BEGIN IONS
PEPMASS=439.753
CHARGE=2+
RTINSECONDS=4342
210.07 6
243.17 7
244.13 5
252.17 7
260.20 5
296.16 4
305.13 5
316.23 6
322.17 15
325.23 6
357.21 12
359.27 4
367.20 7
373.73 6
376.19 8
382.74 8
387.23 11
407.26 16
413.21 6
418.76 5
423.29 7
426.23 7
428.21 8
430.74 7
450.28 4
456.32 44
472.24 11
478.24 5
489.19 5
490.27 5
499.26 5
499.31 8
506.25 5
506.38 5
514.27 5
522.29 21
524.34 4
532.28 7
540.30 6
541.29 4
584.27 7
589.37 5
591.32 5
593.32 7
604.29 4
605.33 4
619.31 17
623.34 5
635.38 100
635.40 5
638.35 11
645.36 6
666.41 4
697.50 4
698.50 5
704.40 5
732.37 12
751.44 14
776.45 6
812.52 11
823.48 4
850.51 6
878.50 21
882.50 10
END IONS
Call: DKLDFIK (0.75) or something unlisted (0.25)
Measured neutral mass: 877.491 Da
Ions assigned: y2 (260.20) | y3 (407.26) | y4 (522.29) | y5 (635.38) | b2 (244.13) | b3 (357.21) | b4 (472.24) | b5 (619.31) | y2-NH3 (243.17) | y6-NH3^2 (373.73) | p-H2O^2 (430.74) | p (878.50)

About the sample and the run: Material from Flavobacterium johnsoniae was analysed. Experimental condition: medium: CYE medium. The sample was digested using trypsin. The peptides were measured on timsTOF Pro.